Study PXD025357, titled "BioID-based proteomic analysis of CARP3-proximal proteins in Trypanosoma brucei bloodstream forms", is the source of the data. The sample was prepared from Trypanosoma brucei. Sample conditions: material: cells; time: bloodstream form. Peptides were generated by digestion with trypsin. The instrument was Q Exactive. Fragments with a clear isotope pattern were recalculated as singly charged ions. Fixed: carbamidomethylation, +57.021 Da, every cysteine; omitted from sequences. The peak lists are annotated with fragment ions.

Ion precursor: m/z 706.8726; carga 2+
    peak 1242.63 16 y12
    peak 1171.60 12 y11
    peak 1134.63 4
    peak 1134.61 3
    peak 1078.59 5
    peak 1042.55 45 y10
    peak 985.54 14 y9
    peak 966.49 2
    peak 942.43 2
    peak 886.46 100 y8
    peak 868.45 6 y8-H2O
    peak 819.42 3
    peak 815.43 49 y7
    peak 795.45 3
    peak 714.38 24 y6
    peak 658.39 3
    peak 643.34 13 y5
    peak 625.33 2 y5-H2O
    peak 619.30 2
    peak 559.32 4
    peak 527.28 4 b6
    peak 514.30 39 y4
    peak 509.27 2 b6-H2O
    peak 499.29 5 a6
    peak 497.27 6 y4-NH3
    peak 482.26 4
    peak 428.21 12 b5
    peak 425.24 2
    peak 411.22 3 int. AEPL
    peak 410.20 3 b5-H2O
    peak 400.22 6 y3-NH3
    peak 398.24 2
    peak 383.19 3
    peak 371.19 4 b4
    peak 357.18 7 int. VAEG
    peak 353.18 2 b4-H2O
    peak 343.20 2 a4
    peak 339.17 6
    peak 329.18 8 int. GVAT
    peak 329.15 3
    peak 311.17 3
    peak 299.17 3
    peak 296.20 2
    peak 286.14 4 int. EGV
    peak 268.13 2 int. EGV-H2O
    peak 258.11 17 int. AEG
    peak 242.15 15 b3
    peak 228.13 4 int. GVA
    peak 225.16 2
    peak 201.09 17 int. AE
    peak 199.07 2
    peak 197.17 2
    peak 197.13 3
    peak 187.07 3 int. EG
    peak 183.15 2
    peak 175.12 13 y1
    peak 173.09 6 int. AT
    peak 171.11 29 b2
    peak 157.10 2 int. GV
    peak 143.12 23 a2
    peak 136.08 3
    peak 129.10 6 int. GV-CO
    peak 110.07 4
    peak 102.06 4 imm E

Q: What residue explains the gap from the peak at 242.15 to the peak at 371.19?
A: The match is glutamate (E): gap 129.04, residue mass 129.04.

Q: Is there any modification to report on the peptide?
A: No modification to report.

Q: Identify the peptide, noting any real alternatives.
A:
  AVAEGVATAEPLER 99%

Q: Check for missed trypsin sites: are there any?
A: Missed sites: 0.